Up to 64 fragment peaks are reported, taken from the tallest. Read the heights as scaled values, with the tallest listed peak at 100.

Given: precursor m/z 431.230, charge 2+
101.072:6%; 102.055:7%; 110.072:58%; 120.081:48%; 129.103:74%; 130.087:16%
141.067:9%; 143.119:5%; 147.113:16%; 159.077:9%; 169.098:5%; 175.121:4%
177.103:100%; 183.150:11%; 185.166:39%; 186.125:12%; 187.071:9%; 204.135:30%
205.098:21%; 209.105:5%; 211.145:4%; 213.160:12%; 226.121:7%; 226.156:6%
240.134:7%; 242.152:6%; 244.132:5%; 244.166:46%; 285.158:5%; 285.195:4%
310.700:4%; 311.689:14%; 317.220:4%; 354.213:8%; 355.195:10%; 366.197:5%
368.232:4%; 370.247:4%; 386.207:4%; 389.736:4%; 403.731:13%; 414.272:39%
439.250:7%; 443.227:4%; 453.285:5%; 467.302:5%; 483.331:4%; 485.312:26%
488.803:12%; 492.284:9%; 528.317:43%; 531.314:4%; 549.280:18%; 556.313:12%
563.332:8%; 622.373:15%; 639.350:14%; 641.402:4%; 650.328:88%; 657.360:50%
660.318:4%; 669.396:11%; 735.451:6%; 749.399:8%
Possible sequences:
1. GFEGVQPK - 0.98
Modifications: none
Formula: C39H60N10O12
Share of listed intensity explained: 44%
Source protein: FemABX peptidyl transferase family profile (DEACI_0382, A0A8S0Y1P3)
Residues: 140-147
Measured neutral mass: 860.445 Da
Peak assignments:
imm(Q) 101.072
imm(E) 102.055
imm(F) 120.081
y1-H2O 129.103
y1-NH3 130.087
y1 147.113
a2 177.103
b2 205.098
y2-H2O 226.156
y2 244.166
int GVQ 285.158
y3-H2O 354.213
y4-H2O 453.285
y5 528.317
y6-H2O 639.350
y6 657.360
Apparently also in the isolation window: ADKAGIIHAPIGK/3 at m/z 430.92, with b2 187.071, y2 204.135, y3 317.220, b4 386.207, y4 414.272, b5 443.227, y5 485.312, b6 556.313, y6 622.373, b7 669.396, y7 735.451

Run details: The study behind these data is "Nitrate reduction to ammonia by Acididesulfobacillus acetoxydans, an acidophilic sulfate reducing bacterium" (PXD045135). Material from Acididesulfobacillus acetoxydans was analysed. Conditions of this sample: strain: DSM 29876; material: cells; medium: anoxic basal medium with glycerol and yeast extract; time: mid-exponential phase; treatment: sulfate as electron acceptor (20 mM sulfate). The protein sample was treated with trypsin for digestion. The fragmentation method was HCD, and the measurements were made on Orbitrap Exploris 480.